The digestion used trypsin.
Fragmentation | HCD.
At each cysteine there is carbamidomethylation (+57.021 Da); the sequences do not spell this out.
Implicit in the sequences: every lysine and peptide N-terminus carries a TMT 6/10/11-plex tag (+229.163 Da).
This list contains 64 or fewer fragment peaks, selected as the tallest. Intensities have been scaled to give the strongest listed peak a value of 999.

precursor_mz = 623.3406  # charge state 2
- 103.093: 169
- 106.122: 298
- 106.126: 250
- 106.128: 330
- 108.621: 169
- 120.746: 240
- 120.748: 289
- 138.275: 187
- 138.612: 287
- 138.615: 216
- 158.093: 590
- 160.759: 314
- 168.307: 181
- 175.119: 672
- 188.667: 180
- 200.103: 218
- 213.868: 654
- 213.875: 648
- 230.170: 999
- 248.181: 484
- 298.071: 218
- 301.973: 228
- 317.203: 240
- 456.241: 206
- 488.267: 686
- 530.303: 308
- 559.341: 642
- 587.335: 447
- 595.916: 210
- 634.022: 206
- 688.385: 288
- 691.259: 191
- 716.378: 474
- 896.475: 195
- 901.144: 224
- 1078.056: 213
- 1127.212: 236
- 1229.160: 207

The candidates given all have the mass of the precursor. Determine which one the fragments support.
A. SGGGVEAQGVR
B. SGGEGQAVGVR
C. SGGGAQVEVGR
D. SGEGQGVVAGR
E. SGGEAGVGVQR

Option A. The matched b and y ions number 6 for A, 2 for B, 3 for C, 2 for D and 2 for E.

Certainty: almost certain, 99%
Ions assigned:
230.17: tag ion
488.27: b4
175.12: y1
559.34: a5
158.09: y1-NH3
716.38: b6
587.34: b5
530.30: y5
688.39: a6
317.20: b1
456.24: y10-H2O++